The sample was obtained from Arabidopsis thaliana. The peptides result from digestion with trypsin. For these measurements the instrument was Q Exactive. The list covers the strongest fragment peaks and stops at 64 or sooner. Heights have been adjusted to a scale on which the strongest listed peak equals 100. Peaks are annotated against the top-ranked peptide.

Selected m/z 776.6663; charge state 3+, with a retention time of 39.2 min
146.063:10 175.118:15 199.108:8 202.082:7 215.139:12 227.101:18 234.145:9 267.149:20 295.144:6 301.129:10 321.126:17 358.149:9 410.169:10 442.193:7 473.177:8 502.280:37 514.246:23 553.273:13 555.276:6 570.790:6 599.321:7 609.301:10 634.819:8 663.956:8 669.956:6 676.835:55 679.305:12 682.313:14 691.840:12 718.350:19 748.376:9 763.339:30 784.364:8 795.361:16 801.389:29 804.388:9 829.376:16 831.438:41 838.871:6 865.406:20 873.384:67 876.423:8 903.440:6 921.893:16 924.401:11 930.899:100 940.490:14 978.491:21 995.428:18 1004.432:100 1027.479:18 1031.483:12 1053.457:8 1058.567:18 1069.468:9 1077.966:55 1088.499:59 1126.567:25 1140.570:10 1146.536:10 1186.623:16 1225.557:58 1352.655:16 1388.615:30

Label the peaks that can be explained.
{"146.063": "a1", "175.118": "y1", "267.149": "FF-CO internal", "295.144": "FF internal", "301.129": "YH internal", "321.126": "b2", "358.149": "GYH internal", "410.169": "FFD internal", "473.177": "DGYH internal", "553.273": "y4", "669.956": "y16+++", "682.313": "y5", "763.339": "y12++", "829.376": "y6", "873.384": "y14++", "921.893": "y15-H2O++", "930.899": "y15++", "995.428": "y16-H2O++", "1004.432": "y16++", "1031.483": "y8", "1077.966": "y17++", "1088.499": "y9", "1225.557": "y10", "1388.615": "y11"}

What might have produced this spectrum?
(ac)-MFFDGYHYHGTTFEQSYR (confidence 99%)